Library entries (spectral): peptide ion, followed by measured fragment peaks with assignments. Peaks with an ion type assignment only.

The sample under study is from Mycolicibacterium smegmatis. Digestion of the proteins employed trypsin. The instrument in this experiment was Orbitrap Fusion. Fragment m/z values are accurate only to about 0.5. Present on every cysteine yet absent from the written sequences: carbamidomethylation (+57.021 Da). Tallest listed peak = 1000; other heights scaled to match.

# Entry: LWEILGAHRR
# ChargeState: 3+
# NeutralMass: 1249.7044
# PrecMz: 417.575
ProductMz|int|label
159.12|622|Imm-W
175.14|762|y1
272.21|358|a2
298.87|221|y5^2
355.42|233|y6^2
461.24|189|b8^2
467.46|304|y8-H2O^2
476.54|1000|y8^2
569.72|599|y9^2
Certainty: 99%

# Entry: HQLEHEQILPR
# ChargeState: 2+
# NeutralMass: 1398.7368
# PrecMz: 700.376
ProductMz|int|label
175.16|105|y1
248.20|142|b2-H2O
249.13|308|b2-NH3
255.19|92|y2-NH3
266.11|722|b2
272.13|306|y2
361.18|248|b3-H2O
379.19|151|b3
385.37|140|y3
446.87|59|y7^2
451.65|79|b7^2
498.29|120|y4
508.34|160|b4
626.38|274|y5
631.81|186|y10^2
645.28|76|b5
691.49|68|precursor-H2O^2
755.50|219|y6
774.37|71|b6
892.49|468|y7
893.46|168|y7 isotope
902.48|61|b7
1003.59|66|y8-H2O
1021.61|545|y8
1022.56|112|y8 isotope
1128.59|114|b9
1134.64|1000|y9
1135.60|387|y9 isotope
1245.76|63|y10-NH3
1262.75|290|y10
1263.75|121|y10 isotope
Certainty: 99%

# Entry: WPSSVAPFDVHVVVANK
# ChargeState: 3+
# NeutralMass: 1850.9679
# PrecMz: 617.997
ProductMz|int|label
129.13|493|y1-H2O
147.06|256|y1
159.05|974|Imm-W
244.07|221|y2-NH3
256.17|271|a2
261.10|199|y2
332.21|213|y3
431.32|238|y4
530.29|397|y5
613.07|1000|y11^2
629.36|314|y6
766.39|306|y7
1224.74|309|y11
1225.70|279|y11 isotope
Certainty: 99%